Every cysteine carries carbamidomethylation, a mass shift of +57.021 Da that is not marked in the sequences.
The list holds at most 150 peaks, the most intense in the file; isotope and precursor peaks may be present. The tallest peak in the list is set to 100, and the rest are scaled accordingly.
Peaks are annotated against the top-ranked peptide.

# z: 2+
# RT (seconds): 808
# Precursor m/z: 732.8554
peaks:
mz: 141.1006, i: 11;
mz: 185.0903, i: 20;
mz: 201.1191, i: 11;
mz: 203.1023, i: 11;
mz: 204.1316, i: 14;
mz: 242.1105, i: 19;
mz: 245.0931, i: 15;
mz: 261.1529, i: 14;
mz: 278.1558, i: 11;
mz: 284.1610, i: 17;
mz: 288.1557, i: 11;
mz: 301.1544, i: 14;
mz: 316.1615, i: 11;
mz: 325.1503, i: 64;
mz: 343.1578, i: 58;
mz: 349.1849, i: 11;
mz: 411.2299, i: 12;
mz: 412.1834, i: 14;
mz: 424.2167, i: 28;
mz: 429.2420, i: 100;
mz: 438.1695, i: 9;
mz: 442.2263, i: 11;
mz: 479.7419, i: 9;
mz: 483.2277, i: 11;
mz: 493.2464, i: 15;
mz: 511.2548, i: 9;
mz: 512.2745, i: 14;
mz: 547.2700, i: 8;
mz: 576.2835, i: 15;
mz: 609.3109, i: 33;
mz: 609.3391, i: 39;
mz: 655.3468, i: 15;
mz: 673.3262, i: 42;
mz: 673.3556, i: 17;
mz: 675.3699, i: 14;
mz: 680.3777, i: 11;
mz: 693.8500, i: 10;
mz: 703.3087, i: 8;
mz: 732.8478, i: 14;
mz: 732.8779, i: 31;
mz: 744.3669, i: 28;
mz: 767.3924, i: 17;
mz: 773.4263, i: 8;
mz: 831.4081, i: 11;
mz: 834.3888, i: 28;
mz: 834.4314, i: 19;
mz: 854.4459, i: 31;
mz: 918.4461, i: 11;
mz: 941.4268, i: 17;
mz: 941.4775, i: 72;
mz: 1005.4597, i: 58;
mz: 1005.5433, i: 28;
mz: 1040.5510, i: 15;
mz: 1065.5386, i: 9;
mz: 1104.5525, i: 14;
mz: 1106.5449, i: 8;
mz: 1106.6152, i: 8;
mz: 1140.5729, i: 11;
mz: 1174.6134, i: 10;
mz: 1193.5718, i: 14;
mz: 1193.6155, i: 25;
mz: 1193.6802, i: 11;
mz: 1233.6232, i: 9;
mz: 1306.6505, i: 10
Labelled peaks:
| m/z | ion |
|---|---|
| 204.1316 | y(2) |
| 261.1529 | y(3) |
| 429.2420 | y(5) |
| 576.2835 | y(6) |
| 673.3262 | y(7) |
| 744.3669 | y(8) |
| 831.4081 | y(9) |
| 918.4461 | y(10) |
| 1005.4597 | y(11) |
| 1104.5525 | y(12) |
| 1306.6505 | y(14) |
| 547.2700 | b(6) |
| 242.1105 | b(3)-H2O |
| 343.1578 | b(4)-H2O |
| 442.2263 | b(5)-H2O |
| 703.3087 | b(8)-H2O |
| 732.8478 | p²⁺ |
| 288.1557 | internal-TVS |
Sequence: SATTVSSSAPM(ox)PAGGK (0.99)
PTMs: oxidation on M11
Chemical formula: C59H101N17O24S
Calculated monoisotopic mass: 1463.6926 Da
Error: +2.5 ppm
Explained intensity: 35%
Backbone bonds with an ion: 11 of 15
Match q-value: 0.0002
Observed mass: 1463.696 Da
Order taken from the database: S1-A2, P12-A13, G15-K16

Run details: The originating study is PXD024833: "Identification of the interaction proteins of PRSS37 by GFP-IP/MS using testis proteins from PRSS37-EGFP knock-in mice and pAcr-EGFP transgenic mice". The sample is from Mus musculus. The sample: material: testis; genotype: pAcr-EGFP transgenic; extract: anti-GFP immunoprecipitation. Digestion enzyme: trypsin. Recorded on TripleTOF 5600.